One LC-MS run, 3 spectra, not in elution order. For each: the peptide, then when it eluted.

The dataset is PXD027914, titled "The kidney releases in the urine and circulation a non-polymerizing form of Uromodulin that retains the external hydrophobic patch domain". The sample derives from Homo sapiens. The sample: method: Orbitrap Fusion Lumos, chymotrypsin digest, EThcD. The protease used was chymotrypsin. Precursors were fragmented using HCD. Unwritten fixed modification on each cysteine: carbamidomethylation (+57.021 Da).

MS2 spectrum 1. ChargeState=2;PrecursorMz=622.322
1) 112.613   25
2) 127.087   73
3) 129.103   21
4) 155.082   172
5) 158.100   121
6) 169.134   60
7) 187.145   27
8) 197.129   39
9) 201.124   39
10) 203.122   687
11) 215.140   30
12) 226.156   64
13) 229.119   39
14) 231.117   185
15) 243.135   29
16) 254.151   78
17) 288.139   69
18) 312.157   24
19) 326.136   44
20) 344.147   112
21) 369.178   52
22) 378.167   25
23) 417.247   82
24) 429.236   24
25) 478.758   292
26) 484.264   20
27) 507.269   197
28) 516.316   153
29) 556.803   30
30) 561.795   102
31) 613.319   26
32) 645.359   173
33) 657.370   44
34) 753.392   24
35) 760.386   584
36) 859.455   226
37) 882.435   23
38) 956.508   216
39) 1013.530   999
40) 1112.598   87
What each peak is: [(417.25, "y3 +REL"), (516.32, "y4 +V"), (645.36, "y5 +E"), (760.39, "y6 +D"), (859.46, "y7 +V"), (956.51, "y8 +P"), (478.76, "y8^2+"), (1013.53, "y9 +G"), (507.27, "y9^2+"), (1112.60, "y10 +V"), (556.80, "y10^2+"), (231.12, "b2 +MV"), (288.14, "b3 +G"), (484.26, "b5 +PV"), (243.14, "y2-H2O"), (203.12, "a2"), (613.32, "parent-H2O^2+"), (127.09, "internal-GP-CO"), (155.08, "internal-GP"), (169.13, "internal-PV-CO"), (197.13, "internal-PV"), (201.12, "internal-EV-CO"), (229.12, "internal-EV"), (254.15, "internal-VGP"), (312.16, "internal-PVD"), (326.14, "internal-VDE-H2O"), (344.15, "internal-VDE"), (369.18, "internal-GPVD")]
Peptide: MVGPVDEVREL
Probability: 0.99
Alternative assignments: -
tR = 75.5 min

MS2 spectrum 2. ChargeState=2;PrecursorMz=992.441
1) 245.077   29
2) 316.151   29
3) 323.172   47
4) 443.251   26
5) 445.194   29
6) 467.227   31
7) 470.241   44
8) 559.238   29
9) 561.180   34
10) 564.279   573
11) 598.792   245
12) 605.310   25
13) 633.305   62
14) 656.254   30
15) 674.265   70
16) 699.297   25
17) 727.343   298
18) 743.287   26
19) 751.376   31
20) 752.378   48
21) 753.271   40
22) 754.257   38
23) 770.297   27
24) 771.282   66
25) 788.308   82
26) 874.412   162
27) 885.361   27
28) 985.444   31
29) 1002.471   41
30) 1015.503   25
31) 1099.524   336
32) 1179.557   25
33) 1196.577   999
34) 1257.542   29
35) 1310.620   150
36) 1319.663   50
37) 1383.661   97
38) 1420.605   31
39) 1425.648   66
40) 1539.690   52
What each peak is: [(467.23, "y3 +REY"), (564.28, "y4 +P"), (727.34, "y5 +Y"), (874.41, "y6 +F"), (1002.47, "y7 +Q"), (1099.52, "y8 +P"), (1196.58, "y9 +P"), (598.79, "y9^2+"), (1310.62, "y10 +N"), (1425.65, "y11 +D"), (1539.69, "y12 +N"), (316.15, "b3 +LSD"), (445.19, "b4 +E"), (559.24, "b5 +N"), (674.27, "b6 +D"), (788.31, "b7 +N"), (885.36, "b8 +P"), (1257.54, "b11 +PQF"), (1420.61, "b12 +Y"), (985.44, "y7-NH3"), (1179.56, "y9-NH3"), (656.25, "b6-H2O"), (770.30, "b7-H2O"), (771.28, "b7-NH3"), (245.08, "internal-DE"), (323.17, "internal-PPQ"), (470.24, "internal-PPQF"), (633.31, "internal-PPQFY")]
Peptide: LSDENDNPPQFYPREY
Probability: 0.99
Alternative assignments: -
tR = 69.7 min

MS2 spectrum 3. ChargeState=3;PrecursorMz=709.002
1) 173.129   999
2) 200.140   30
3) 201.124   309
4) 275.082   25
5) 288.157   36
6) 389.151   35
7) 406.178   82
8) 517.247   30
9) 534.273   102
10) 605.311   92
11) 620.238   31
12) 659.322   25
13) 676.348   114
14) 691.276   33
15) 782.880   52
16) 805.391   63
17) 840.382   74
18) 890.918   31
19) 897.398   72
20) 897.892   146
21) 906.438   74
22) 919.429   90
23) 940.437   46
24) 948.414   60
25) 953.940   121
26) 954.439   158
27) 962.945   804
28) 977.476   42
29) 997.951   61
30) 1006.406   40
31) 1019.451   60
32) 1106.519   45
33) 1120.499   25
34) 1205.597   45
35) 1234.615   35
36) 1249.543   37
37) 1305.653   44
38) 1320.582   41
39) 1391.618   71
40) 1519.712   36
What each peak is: [(406.18, "y3 +CNL"), (534.27, "y4 +K"), (605.31, "y5 +A"), (676.35, "y6 +A"), (805.39, "y7 +E"), (906.44, "y8 +T"), (977.48, "y9 +A"), (1106.52, "y10 +E"), (1234.62, "y11 +K"), (1305.65, "y12 +A"), (782.88, "y14^2+ +CV"), (890.92, "y16^2+ +TD"), (919.43, "y17^2+ +G"), (962.95, "y18^2+ +S"), (201.12, "b2 +TV"), (288.16, "b3 +S"), (940.44, "b18^2+"), (389.15, "y3-NH3"), (517.25, "y4-NH3"), (659.32, "y6-NH3"), (953.94, "y18-H2O^2+"), (954.44, "y18-NH3^2+"), (173.13, "a2"), (200.14, "internal-AK"), (275.08, "internal-CN")]
Peptide: TVSGTDCVAKEATEAAKCNL
Probability: 0.99
Alternative assignments: -
tR = 62.0 min